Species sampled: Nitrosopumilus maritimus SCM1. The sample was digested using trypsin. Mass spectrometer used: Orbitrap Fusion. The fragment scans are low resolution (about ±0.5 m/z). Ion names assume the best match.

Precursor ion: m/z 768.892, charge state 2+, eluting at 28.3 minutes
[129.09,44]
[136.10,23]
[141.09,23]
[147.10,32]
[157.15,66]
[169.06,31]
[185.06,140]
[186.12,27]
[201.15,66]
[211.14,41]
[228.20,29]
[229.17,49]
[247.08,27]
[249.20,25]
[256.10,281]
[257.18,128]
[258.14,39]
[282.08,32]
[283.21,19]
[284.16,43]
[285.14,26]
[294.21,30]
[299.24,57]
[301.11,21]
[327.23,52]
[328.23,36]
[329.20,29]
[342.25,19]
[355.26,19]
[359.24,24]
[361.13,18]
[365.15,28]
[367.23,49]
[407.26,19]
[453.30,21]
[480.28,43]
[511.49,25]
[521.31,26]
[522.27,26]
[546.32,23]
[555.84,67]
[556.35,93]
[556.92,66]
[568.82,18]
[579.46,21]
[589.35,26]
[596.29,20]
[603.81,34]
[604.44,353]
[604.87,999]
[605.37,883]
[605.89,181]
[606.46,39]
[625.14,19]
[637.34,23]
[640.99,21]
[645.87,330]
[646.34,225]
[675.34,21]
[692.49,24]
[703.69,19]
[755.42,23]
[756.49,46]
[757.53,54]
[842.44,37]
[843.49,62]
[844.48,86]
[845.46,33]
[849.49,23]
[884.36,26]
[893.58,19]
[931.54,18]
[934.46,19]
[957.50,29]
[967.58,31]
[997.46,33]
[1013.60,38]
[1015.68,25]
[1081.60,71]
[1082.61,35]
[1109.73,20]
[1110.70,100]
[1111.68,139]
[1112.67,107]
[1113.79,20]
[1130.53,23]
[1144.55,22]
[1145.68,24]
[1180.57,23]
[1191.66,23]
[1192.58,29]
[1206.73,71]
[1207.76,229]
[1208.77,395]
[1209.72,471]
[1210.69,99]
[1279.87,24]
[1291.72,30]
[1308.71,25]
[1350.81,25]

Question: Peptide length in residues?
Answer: It has 13 residues.

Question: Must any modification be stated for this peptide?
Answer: Yes. To report: carbamidomethylation on C6.

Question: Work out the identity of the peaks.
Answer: y1 +K at 147.10, y3 +GY at 367.23, y4 +I at 480.28, y5 +V at 579.46, y6 +I at 692.49, y8 +C[+57.0215]D at 967.58, y9 +N at 1081.60, y10 +Q at 1209.72, y10++ at 605.37, y11 +V at 1308.71, b2 +DI at 229.17, y1-H2O at 129.09, y6-NH3 at 675.34, y10-H2O at 1191.66, y10-NH3 at 1192.58, y11-NH3 at 1291.72, y11-H2O++ at 645.87, b2-H2O at 211.14, a2 at 201.15, imm. Y at 136.10, y9 isotope at 1082.61, y10 isotope at 1210.69

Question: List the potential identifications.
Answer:
- DIVQNC[+57.0215]DIVIGYK (confidence 99%)

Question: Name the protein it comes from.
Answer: Precorrin-6y C5,15-methyltransferase (Decarboxylating), CbiE subunit (Nmar_0005, A9A4Z6), residues 23 to 35.

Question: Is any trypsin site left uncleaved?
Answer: Zero.